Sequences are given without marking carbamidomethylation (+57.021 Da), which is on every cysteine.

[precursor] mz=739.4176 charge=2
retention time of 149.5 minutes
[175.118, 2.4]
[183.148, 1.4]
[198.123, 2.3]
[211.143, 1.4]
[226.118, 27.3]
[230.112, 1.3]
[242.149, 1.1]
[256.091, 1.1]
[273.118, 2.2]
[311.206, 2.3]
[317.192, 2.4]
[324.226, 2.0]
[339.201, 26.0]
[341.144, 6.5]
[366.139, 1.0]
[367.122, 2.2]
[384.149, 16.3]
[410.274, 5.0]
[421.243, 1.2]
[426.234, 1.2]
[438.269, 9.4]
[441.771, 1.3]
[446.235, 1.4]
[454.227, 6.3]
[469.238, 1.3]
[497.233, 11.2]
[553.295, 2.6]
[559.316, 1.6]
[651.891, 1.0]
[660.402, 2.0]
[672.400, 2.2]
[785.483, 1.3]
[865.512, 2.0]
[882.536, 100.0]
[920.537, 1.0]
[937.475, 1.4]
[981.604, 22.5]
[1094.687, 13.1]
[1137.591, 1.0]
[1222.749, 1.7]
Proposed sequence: (carb)-DPQLVPILIEAAR, 99%
Mods: carbamylation on the N-terminus
Mass error: -6.3 ppm
Matched intensity: 89%
Backbone bonds with an ion: 11 of 12
Protein match: Sterol-4-alpha-carboxylate 3-dehydrogenase, decarboxylating (NSDHL, Q15738)
Residues: 208-220
Precursor neutral mass: 1476.821 Da
Peak labels: y(1) = 175.118; y(3) = 317.192; y(4) = 446.235; y(5) = 559.316; y(6) = 672.400; y(7) = 785.483; y(8) = 882.536; y(8)++ = 441.771; y(9) = 981.604; y(10) = 1094.687; y(11) = 1222.749; y(12)++ = 660.402; b(2) = 256.091; b(3) = 384.149; b(4) = 497.233; y(8)-NH3 = 865.512; y(12)-NH3++ = 651.891; b(3)-H2O = 366.139; b(3)-NH3 = 367.122; a(4) = 469.238; int. PI-CO = 183.148; int. PQ-CO = 198.123; int. PI = 211.143; int. PQ = 226.118; int. QL = 242.149; int. PIL = 324.226; int. PQL = 339.201; int. PQLV = 438.269

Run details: This sample is of Homo sapiens origin. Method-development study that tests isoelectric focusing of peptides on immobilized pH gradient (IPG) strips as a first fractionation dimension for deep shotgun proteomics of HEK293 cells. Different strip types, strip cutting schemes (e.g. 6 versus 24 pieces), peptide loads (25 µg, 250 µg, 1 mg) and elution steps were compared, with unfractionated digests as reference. Conditions of this sample: run type: fraction series; strain: HEK293; material: cells; dose: 1 mg peptide; fraction: 01. The enzyme used for digestion was trypsin. Which fragmentation method? HCD.